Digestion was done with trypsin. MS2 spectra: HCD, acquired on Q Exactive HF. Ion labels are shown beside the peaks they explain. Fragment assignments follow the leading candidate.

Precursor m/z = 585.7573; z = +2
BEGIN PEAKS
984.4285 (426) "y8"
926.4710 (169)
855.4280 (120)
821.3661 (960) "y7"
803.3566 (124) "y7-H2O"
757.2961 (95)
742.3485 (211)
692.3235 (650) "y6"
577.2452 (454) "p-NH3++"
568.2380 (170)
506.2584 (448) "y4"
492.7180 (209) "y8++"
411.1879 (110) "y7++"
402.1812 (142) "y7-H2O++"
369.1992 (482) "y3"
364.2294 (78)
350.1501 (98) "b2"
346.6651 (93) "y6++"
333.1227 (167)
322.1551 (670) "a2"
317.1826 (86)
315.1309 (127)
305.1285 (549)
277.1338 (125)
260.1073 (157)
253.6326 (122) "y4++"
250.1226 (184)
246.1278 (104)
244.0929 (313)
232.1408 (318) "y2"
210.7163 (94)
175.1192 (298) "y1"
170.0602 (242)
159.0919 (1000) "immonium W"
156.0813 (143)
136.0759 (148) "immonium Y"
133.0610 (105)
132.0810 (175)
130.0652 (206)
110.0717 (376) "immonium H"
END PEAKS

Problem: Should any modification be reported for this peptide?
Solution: No, nothing to report.

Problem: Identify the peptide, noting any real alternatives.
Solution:
* WYEGEHHGR - secure, 99%